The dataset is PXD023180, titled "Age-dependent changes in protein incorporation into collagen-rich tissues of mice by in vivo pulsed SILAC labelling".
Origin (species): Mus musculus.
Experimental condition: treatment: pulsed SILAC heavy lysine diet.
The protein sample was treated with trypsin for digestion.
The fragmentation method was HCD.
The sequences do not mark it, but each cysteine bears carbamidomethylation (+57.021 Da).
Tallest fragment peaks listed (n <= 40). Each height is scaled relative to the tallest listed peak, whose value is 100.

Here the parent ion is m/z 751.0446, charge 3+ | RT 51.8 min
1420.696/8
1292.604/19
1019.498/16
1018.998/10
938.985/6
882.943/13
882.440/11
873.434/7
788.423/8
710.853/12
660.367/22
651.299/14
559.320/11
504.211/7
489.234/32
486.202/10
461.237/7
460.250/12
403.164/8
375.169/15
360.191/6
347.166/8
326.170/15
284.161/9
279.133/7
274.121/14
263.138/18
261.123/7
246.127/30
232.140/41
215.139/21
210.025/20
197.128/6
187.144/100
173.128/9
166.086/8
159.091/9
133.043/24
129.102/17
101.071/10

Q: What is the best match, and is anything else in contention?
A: TICIETIKGTCWQTVIDGR
Reliability: high, 99%

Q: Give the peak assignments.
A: {"187.144": "a2", "232.140": "y2", "246.127": "internal-IC-CO", "133.043": "imm C(cam)", "660.367": "y6", "215.139": "b2", "1292.604": "y11", "1019.498": "y17^2+ iso1", "375.169": "b3", "274.121": "internal-IC", "882.943": "y15^2+ iso1", "710.853": "y12^2+", "460.250": "y4", "559.320": "y5", "882.440": "y15^2+", "1018.998": "y17^2+", "101.071": "imm Q", "159.091": "imm W", "347.166": "y3", "403.164": "internal-CIE", "1420.696": "y12", "788.423": "y7", "873.434": "y15-H2O^2+", "504.211": "internal-CIET", "938.985": "y16^2+", "197.128": "b2-H2O"}

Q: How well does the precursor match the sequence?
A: m/z (calc) = 751.0452; error = -0.8 ppm.

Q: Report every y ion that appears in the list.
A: y2, y3, y4, y5, y6, y7, y11, y12, y15, y16 and y17.

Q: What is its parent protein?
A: Fibrillin-1 (Fbn1, Q61554), residues 845 to 863.